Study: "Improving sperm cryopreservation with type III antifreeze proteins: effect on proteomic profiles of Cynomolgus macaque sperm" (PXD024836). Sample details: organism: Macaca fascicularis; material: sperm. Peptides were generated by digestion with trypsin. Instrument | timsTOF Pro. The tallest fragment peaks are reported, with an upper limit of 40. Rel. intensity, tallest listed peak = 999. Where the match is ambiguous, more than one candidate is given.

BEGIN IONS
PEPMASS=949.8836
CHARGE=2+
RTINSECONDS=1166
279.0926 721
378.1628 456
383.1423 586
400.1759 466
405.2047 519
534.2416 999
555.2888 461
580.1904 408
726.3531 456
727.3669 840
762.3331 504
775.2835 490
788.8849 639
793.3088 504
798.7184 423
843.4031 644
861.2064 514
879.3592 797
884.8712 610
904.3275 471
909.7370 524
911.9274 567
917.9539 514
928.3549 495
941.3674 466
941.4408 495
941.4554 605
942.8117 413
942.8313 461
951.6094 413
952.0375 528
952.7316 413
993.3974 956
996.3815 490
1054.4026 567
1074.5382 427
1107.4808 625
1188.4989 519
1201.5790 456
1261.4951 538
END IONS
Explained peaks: 405.20 y3 | 534.24 y4 | 879.36 y7 | 993.40 y8 | 279.09 b2 | 378.16 b3 | 793.31 b7 | 1107.48 b10 | 775.28 b7-18 | 941.37 prec-17^2
ID: YDVDEGNINSEEEETR [confident]
Formula: C76H115N21O36
Calculated monoisotopic mass: 1897.7814 Da
Explained intensity: 30%
Bond coverage: 8 of 15
Measured neutral mass: 1897.753 Da
Stretches of unproven order: Y1-D2, D4-N7, E14-R16